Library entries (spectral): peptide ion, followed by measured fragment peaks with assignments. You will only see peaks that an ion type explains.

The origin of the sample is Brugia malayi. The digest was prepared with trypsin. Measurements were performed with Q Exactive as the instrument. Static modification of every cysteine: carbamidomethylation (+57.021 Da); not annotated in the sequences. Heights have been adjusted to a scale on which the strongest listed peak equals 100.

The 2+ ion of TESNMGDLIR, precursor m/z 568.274
102.055, 10% <imm(E)>
104.053, 4% <imm(M)>
158.092, 7% <y1-NH3>
175.119, 31% <y1>
202.082, 7% <internal-SN>
203.102, 79% <a2>
217.082, 3% <internal-ES>
231.097, 59% <b2>
271.176, 7% <y2-NH3>
286.138, 4% <internal-GDL>
288.202, 8% <y2>
300.119, 4% <b3-H2O>
304.095, 6% <internal-MGD>
318.129, 7% <b3>
333.121, 4% <internal-SNM>
401.286, 24% <y3>
414.161, 3% <b4-H2O>
432.173, 3% <b4>
444.221, 4% <y8-H2O²⁺>
516.313, 7% <y4>
559.270, 11% <p-H2O²⁺>
559.763, 5% <p-NH3²⁺>
563.211, 4% <b5>
573.334, 52% <y5>
704.374, 30% <y6>
818.416, 20% <y7>
888.420, 5% <y8-NH3>
905.449, 100% <y8>
1034.485, 4% <y9>
Posterior probability: 99%

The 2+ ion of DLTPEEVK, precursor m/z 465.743
102.055, 3% <imm(E)>
129.102, 8% <y1-H2O>
130.086, 5% <y1-NH3>
147.113, 11% <y1>
181.097, 2% <internal-TP-H2O>
199.107, 15% <internal-TP>
201.123, 100% <a2>
215.138, 3% <internal-LT>
227.102, 15% <internal-PE>
229.118, 36% <b2>
246.181, 11% <y2>
259.091, 3% <internal-EE>
301.162, 9% <y5²⁺>
310.140, 3% <internal-TPE-H2O>
312.155, 3% <b3-H2O>
328.149, 3% <internal-TPE>
330.165, 9% <b3>
342.681, 3% <y6-H2O²⁺>
351.685, 7% <y6²⁺>
356.144, 18% <internal-PEE>
357.213, 6% <y3-H2O>
375.222, 4% <y3>
427.215, 2% <b4>
455.212, 7% <internal-PEEV>
456.735, 14% <p-H2O²⁺>
457.190, 5% <internal-TPEE>
504.265, 3% <y4>
528.266, 2% <a5>
556.258, 2% <b5>
601.317, 51% <y5>
684.353, 3% <y6-H2O>
702.364, 34% <y6>
Posterior probability: 99%

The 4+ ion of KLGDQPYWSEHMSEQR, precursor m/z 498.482
101.071, 14% <imm(Q)>
102.055, 13% <imm(E)>
104.053, 5% <imm(M)>
110.071, 100% <imm(H)>
112.087, 6% <imm(R-NH3)>
136.075, 52% <imm(Y)>
158.092, 7% <y1-NH3>
159.091, 71% <imm(W)>
175.118, 21% <y1>
224.175, 5% <b2-H2O>
233.128, 24% <internal-PY-CO>
242.186, 6% <b2>
249.097, 9% <internal-EH-H2O>
261.122, 7% <internal-PY>
267.108, 7% <internal-EH>
269.105, 8% <internal-HM>
286.151, 7% <y2-NH3>
299.207, 8% <b3>
303.177, 30% <y2>
336.129, 7% <internal-SEH-H2O>
354.139, 12% <internal-SEH>
394.178, 20% <y6²⁺>
396.223, 7% <b4-H2O>
414.233, 22% <b4>
458.699, 6% <y7²⁺>
483.877, 10% <y11³⁺>
502.215, 29% <y8²⁺>
519.250, 31% <y4>
524.282, 9% <b5-H2O>
525.264, 19% <b5-NH3>
542.291, 35% <b5>
586.742, 21% <y9-NH3²⁺>
595.254, 58% <y9²⁺>
639.343, 5% <b6>
650.290, 36% <y5>
676.785, 14% <y10²⁺>
725.310, 10% <y11²⁺>
787.348, 16% <y6>
802.405, 5% <b7>
916.385, 6% <y7>
1003.423, 19% <y8>
Posterior probability: 99%

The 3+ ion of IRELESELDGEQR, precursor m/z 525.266
101.071, 11% <imm(Q)>
102.055, 57% <imm(E)>
112.087, 9% <imm(R-NH3)>
158.091, 8% <y1-NH3>
159.076, 6% <internal-GE-CO>
175.118, 28% <y1>
187.070, 8% <internal-GE>
191.117, 8% <b3-H2O²⁺>
199.070, 12% <internal-ES-H2O>
201.122, 8% <internal-LD-CO>
215.138, 9% <internal-EL-CO>
217.081, 15% <internal-ES>
229.117, 6% <internal-LD>
243.133, 6% <internal-EL>
253.164, 18% <b2-NH3>
270.191, 9% <b2>
286.150, 13% <y2-NH3>
302.096, 5% <internal-DGE>
303.176, 43% <y2>
321.183, 5% <b5²⁺>
359.177, 10% <y6²⁺>
364.698, 7% <b6²⁺>
382.206, 6% <b3-NH3>
399.231, 13% <b3>
420.214, 10% <b7-H2O²⁺>
429.219, 6% <b7²⁺>
432.218, 7% <y3>
484.322, 8% <a4>
489.239, 76% <y4>
512.316, 20% <b4>
586.253, 7% <y5-H2O>
587.239, 6% <y5-NH3>
604.265, 100% <y5>
613.362, 15% <a5>
641.357, 42% <b5>
699.340, 6% <y6-H2O>
700.394, 7% <a6>
710.378, 21% <b6-H2O>
717.348, 34% <y6>
728.391, 24% <b6>
829.436, 25% <a7>
846.387, 7% <y7>
857.432, 72% <b7>
Posterior probability: 99%